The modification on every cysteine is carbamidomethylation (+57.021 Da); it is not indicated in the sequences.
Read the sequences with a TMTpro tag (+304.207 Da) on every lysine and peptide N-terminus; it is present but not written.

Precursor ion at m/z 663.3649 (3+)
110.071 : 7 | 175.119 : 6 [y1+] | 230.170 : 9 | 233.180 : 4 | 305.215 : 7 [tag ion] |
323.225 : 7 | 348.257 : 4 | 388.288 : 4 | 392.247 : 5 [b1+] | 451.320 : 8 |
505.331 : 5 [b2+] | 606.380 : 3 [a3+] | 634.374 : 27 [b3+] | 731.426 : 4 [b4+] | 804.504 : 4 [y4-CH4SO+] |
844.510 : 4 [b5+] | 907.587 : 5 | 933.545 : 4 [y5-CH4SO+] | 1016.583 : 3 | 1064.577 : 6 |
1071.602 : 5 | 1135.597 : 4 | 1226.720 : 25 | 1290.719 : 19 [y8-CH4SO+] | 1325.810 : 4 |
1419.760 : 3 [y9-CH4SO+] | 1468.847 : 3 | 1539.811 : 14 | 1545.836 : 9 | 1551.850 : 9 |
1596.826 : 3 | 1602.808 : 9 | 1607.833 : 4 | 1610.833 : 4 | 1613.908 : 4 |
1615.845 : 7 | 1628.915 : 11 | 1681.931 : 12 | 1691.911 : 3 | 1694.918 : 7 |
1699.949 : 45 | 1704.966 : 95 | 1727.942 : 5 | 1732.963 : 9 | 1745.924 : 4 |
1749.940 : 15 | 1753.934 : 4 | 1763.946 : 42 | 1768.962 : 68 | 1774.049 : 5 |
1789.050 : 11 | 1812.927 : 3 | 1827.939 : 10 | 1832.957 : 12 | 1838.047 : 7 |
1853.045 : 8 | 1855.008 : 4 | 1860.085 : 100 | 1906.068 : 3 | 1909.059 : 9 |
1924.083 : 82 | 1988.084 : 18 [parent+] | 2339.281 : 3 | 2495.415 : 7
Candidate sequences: {"SLEPLM[+15.9949]EM[+15.9949]NKR": 0.90}
Mods: oxidation on M6 and oxidation on M8
Monoisotopic mass: 1987.0728 Da
Precursor mass error: +0.1 ppm
Explained intensity: 13%
Bonds covered: 6 of 10
Source protein: Disks large homolog 2 (Dlg2, Q63622)
Residues: 782-792
Organism: Rattus norvegicus
Measured neutral mass: 1987.073 Da
Order taken from the database: M6-K10

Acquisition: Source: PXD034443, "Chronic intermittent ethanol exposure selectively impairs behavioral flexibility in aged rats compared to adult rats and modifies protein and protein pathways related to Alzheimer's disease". The sample originates from Rattus norvegicus. Conditions of this sample: material: hippocampus; time: young adult (8 weeks old at start); tmt mix: ethanol gavage and water gavage rats; fraction: 3. Protein digestion was performed with trypsin. The measurements were made on Q Exactive HF.